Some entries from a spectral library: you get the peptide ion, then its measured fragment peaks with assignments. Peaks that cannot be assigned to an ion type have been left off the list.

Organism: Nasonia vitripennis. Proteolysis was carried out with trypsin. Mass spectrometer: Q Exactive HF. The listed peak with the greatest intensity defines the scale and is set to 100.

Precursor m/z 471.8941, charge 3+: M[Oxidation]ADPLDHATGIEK
102.055/14(imm(E)) 110.071/65(imm(H)) 129.102/100(y1-H2O) 130.086/40(y1-NH3) 147.112/65(y1) 155.082/14(b2-CH4SO) 191.085/27(a2) 219.080/22(b2)
258.145/21(y2-H2O) 270.107/26(b3-CH4SO) 276.155/19(y2) 334.106/7(b3) 378.207/21(y7²⁺) 435.721/11(y8²⁺) 446.262/7(y4) 450.559/22(prec-CH4SO³⁺)
492.259/16(y9²⁺) 531.778/15(y10-H2O²⁺) 540.787/73(y10²⁺) 547.307/26(y5) 595.275/15(b6-CH4SO) 598.299/11(y11²⁺) 618.345/27(y6) 755.402/13(y7)
870.426/19(y8)
Est. probability: 99%

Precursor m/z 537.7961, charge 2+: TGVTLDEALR
84.045/12(imm(E-H2O)) 86.097/100(imm(L/I)) 102.055/10(imm(E)) 131.082/5(a2) 159.077/20(b2) 175.119/21(y1) 240.133/7(b3-H2O) 258.144/12(b3)
288.204/4(y2) 341.181/6(b4-H2O) 359.194/4(b4) 488.283/10(y4) 528.790/4(prec-H2O²⁺) 603.308/20(y5) 716.395/17(y6) 817.441/38(y7)
Est. probability: 90%

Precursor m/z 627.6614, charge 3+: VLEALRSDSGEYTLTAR
136.075/63(imm(Y)) 175.119/18(y1) 185.164/59(a2) 213.159/27(b2) 274.102/34(int SGE) 347.203/8(y3) 460.285/9(y4) 561.333/21(y5)
724.395/10(y6) 770.389/27(y14²⁺) 825.898/13(y15-H2O²⁺) 834.911/100(y15²⁺) 891.455/33(y16²⁺) 1157.574/10(b11)
Est. probability: 99%